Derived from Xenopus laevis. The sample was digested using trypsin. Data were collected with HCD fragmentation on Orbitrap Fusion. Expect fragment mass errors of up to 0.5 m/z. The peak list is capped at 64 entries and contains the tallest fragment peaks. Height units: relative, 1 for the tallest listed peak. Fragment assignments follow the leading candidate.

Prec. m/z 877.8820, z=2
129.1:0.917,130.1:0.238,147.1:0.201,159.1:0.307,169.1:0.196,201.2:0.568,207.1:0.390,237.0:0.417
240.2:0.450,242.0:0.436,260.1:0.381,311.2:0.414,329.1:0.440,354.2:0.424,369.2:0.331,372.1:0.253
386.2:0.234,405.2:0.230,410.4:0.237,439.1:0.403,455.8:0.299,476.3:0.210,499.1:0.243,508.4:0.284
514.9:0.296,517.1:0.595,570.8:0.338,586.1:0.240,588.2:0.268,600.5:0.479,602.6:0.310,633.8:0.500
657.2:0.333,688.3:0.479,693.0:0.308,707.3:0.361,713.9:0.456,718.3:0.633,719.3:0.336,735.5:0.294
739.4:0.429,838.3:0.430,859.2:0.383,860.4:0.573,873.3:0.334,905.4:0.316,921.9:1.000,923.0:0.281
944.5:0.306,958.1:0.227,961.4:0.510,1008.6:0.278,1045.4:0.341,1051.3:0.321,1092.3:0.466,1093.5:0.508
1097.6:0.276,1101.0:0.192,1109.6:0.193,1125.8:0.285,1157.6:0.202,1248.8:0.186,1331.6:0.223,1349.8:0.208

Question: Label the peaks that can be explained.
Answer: 207.1 is y2 +ST, 201.2 is b2 +AE, 476.3 is b4 +M[Oxidation]K, 718.3 is b6 +EL, 961.4 is b8 +NE, 1092.3 is b9 +M, 739.4 is b12 2+ +QQE, 588.2 is b5-NH3, 1331.6 is b11-NH3, 719.3 is b6 M+1

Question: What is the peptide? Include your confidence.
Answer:
1) AEM[Oxidation]KELNEMQQEAST: near certain